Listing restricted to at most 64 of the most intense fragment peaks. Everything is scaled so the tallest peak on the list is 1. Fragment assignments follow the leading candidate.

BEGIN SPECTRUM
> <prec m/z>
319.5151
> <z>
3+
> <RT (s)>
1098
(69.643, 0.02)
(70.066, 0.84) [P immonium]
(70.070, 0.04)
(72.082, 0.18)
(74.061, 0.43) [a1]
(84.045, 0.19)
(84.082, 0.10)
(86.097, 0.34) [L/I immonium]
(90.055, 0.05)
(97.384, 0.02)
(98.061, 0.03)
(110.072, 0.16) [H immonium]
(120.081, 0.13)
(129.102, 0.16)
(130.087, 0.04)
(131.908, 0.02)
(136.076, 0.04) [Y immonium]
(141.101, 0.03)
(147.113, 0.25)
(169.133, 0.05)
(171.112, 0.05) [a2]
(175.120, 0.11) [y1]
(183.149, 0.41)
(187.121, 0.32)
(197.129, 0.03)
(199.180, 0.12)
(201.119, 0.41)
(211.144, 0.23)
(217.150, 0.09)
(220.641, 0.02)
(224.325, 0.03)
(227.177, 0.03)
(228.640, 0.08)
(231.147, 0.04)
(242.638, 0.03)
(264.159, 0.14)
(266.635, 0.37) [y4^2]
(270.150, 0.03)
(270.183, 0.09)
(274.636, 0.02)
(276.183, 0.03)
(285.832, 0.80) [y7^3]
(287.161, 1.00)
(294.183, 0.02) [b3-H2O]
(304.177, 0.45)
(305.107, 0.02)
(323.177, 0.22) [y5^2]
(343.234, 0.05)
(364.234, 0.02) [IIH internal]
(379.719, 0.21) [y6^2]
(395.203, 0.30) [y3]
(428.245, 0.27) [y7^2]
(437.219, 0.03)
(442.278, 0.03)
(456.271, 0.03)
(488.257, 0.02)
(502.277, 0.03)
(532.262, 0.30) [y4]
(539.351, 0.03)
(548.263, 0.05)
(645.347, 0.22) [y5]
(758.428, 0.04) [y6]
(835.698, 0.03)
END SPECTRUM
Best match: TPIIHGYR (0.99)
Modified residues: none | Molecular formula: C44H69N13O11 | Monoisotopic mass: 955.5240 Da | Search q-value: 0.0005 | Order not shown by the fragments: G6-Y7

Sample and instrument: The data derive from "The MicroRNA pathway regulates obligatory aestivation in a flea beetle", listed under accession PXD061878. Taxonomy: Psylliodes chrysocephalus. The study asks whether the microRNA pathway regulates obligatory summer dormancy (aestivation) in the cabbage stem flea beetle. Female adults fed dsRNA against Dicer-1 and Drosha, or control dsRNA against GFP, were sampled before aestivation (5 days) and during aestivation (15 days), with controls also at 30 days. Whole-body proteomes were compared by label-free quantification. Digestion of the proteins employed trypsin. Acquired on Q Exactive with HCD.